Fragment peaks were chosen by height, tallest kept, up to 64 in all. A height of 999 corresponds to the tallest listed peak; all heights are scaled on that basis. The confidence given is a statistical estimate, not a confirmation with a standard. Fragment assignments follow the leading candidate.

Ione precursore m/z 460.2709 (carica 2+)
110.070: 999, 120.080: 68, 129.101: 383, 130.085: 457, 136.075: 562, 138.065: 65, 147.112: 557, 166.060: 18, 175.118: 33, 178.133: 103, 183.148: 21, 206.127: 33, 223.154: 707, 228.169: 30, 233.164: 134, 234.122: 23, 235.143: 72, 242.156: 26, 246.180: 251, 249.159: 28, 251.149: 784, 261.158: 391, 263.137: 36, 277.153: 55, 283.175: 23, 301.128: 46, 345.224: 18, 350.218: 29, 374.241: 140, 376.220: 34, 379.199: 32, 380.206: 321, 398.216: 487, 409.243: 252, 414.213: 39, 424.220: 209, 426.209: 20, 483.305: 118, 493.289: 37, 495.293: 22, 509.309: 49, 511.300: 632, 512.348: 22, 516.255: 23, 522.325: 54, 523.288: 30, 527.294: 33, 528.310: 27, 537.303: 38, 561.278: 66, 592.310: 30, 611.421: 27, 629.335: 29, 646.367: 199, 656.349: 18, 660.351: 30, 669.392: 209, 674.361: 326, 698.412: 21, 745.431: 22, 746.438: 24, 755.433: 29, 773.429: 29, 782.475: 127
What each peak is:
* 147.11 = y1 +K
* 246.18 = y2 +V
* 409.24 = y3 +Y
* 522.33 = y4 +I
* 669.39 = y5 +F
* 782.48 = y6 +L
* 251.15 = b2 +HL
* 398.22 = b3 +F
* 511.30 = b4 +I
* 674.36 = b5 +Y
* 773.43 = b6 +V
* 129.10 = y1-H2O
* 130.09 = y1-NH3
* 228.17 = y2-H2O
* 380.21 = b3-H2O
* 493.29 = b4-H2O
* 656.35 = b5-H2O
* 223.15 = a2
* 483.31 = a4
* 646.37 = a5
* 745.43 = a6
* 233.16 = LF-CO internal
* 235.14 = YV-CO internal
* 249.16 = IY-CO internal
* 261.16 = LF internal
* 263.14 = YV internal
* 277.15 = IY internal
* 374.24 = LFI internal
* 376.22 = IYV internal
* 424.22 = FIY internal
* 523.29 = FIYV internal
* 537.30 = LFIY internal
* 110.07 = immonium H
* 120.08 = immonium F
* 136.08 = immonium Y
Call: HLFIYVK, 0.99
Modified residues: none
Elemental formula: C47H70N10O9
Mass error: -5.9 ppm
Intensity explained: 90%
Backbone bonds with an ion: 6 of 6
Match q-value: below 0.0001
Source protein: Two component transcriptional regulator, LytTR family (Fjoh_4674, A5FAU0)
Protein positions: 170-176
Protein's organism: Flavobacterium johnsoniae
Precursor neutral mass: 918.527 Da
Order not fixed by the main ion series: none

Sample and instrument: Organism(s): Flavobacterium johnsoniae UW101. The sample: strain: UW101; material: soluble fraction; extract: SDS-PAGE gel bands, trypsin digest. Enzymatic digestion was performed using trypsin. Recorded on Orbitrap Fusion Lumos.